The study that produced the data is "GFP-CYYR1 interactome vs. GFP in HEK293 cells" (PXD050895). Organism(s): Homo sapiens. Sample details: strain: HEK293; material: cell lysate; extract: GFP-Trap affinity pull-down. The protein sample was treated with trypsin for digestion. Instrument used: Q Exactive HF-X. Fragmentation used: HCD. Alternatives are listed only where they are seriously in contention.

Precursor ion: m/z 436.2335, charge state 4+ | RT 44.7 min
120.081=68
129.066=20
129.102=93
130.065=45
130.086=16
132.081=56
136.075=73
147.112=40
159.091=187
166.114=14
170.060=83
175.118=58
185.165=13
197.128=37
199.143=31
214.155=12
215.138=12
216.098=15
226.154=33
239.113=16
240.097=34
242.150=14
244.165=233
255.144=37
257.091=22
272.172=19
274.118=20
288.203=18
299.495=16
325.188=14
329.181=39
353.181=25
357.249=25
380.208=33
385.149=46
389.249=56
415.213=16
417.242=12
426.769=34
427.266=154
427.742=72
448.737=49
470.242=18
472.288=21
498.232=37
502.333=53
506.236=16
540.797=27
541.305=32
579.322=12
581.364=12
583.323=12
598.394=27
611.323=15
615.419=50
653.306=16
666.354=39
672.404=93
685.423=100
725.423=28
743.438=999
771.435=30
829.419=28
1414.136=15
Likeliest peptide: LTKVDDQIYSEFRK (0.90)
Modified residues: none
Calculated monoisotopic mass: 1740.9046 Da
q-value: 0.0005
From protein: Protein PBDC1 (PBDC1, Q9BVG4)
Organism: Homo sapiens
Fragment matches:
imm(F) 120.081
y1-H2O 129.102
y1-NH3 130.086
imm(Y) 136.075
y1 147.112
b2-H2O 197.128
b2 215.138
y6++ 415.213
b8-NH3++ 448.737
y4 579.322
y5 666.354
y6 829.419